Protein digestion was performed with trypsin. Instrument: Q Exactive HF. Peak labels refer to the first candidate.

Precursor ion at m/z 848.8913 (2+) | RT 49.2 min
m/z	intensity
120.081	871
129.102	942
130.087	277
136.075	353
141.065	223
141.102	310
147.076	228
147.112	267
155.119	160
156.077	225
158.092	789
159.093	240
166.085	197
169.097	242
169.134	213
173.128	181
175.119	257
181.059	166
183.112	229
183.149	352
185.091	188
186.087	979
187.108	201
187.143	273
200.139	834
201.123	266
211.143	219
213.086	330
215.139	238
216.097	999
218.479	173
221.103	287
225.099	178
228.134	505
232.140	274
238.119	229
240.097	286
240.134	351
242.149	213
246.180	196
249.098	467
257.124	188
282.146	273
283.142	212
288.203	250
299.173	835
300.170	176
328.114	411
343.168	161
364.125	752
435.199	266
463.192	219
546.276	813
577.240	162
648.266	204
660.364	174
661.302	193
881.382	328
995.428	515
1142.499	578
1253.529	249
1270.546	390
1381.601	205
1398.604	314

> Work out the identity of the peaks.
y1 +R at 175.119; y2 +G at 232.140; y4 +WQ at 546.276; y5 +D at 661.302; y7 +GY at 881.382; y8 +N at 995.428; y9 +F at 1142.499; y10 +Q at 1270.546; y11 +Q at 1398.604; b2 +NA at 186.087; b3 +I at 299.173; y3-NH3 at 343.168; y10-NH3 at 1253.529; y11-NH3 at 1381.601; b3-NH3 at 282.146; a2 at 158.092; imm F at 120.081; imm Y at 136.075; imm W at 159.093

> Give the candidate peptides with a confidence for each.
NAIQQFNGYDWQGR - 0.99

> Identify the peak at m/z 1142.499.
m/z 1142.499, ion y9, the last 9 residues (FNGYDWQGR), charge 1+.

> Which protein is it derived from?
RRM domain-containing protein (AnigIFM63604_010546, A0A9W6E5E3, Aspergillus niger), residues 299 to 312; number of other genes with the same peptide: 8.

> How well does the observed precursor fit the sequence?
Since the calculated m/z is 848.8950, the error works out to -4.3 ppm.